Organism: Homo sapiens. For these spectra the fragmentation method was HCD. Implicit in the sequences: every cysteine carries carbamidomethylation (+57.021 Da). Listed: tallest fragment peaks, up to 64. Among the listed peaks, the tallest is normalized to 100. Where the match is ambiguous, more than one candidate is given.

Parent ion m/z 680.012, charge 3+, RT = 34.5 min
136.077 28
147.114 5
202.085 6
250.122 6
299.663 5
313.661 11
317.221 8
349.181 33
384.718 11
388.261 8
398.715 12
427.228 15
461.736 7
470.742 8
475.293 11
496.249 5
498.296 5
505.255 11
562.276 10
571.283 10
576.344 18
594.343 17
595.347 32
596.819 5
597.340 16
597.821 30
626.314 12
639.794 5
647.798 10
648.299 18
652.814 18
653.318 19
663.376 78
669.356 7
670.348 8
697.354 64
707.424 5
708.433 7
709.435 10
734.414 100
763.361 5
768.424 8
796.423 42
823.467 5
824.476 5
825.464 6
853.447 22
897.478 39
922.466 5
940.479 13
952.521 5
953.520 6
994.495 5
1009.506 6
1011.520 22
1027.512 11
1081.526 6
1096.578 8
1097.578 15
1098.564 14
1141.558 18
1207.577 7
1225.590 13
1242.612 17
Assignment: M[Oxidation]PRPQAVGSSNYASTSAGLK
Posterior probability: 0.99
PTMs: oxidation on M1
Molecular formula: C85H140N26O30S
Calculated monoisotopic mass: 2036.9949 Da
Protein match: BRISC complex subunit Abraxas 2 (ABRAXAS2, Q15018)
Taxon: Homo sapiens
Measured neutral mass: 2037.014 Da
Order taken from the database: M1-Q5, G18-L19
Fragment annotation:
136.077 → Imm-Y
147.114 → y1
202.085 → internal-SN
313.661 → b5++
317.221 → y3
349.181 → b6++
388.261 → y4
398.715 → b7++
427.228 → b8++
461.736 → b9-H2O++
470.742 → b9++
475.293 → y5
505.255 → b10-H2O++
562.276 → b11-H2O++
571.283 → b11++
576.344 → y6
626.314 → b5
652.814 → b12++
653.318 → b12++ isotope
663.376 → y7
669.356 → a6
697.354 → b6
734.414 → y8
768.424 → a7
796.423 → b7
853.447 → b8
897.478 → y9
922.466 → b9-H2O
940.479 → b9
994.495 → y10-NH3
1009.506 → b10-H2O
1011.520 → y10
1027.512 → b10
1081.526 → y11-NH3
1098.564 → y11
1141.558 → b11
1225.590 → y13-NH3
1242.612 → y13